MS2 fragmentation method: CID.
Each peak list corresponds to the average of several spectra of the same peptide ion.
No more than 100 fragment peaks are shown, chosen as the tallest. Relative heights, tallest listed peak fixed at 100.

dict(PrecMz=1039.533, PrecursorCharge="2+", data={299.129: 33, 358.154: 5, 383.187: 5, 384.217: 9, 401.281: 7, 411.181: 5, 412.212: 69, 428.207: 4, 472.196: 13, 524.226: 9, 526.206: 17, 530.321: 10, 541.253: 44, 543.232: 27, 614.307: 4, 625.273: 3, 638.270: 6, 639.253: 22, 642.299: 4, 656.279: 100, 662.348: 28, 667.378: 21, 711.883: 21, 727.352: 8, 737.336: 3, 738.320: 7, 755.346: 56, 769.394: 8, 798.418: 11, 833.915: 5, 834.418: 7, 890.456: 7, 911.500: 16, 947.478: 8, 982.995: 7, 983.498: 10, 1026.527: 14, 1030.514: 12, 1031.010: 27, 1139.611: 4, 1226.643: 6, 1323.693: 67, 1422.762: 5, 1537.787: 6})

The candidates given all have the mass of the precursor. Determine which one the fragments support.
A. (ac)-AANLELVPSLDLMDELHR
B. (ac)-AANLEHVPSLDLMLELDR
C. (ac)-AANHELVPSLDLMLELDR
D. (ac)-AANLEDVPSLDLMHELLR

D, which is (ac)-AANLEDVPSLDLMHELLR. b and y ions matched: 9 for A, 9 for B, 4 for C and 23 for D.

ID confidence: 99%
Peak annotations:
- b3, 299.129
- int LED, 358.154
- a4, 384.217
- y3, 401.281
- b4, 412.212
- int ANLE, 428.207
- int NLED, 472.196
- b5-NH3, 524.226
- y4, 530.321
- b5, 541.253
- b6-H2O, 638.270
- b6-NH3, 639.253
- b6, 656.279
- y11^2+, 662.348
- y5, 667.378
- y12^2+, 711.883
- a7, 727.352
- b7-H2O, 737.336
- b7-NH3, 738.320
- b7, 755.346
- y13^2+, 769.394
- y6, 798.418
- y14^2+, 833.915
- y14^2+ M+1, 834.418
- y15^2+, 890.456
- y7, 911.500
- y16^2+, 947.478
- y17^2+, 982.995
- y17^2+ M+1, 983.498
- y8, 1026.527
- precursor-H2O^2+, 1030.514
- precursor-NH3^2+, 1031.010
- y9, 1139.611
- y10, 1226.643
- y11, 1323.693
- y12, 1422.762
- y13, 1537.787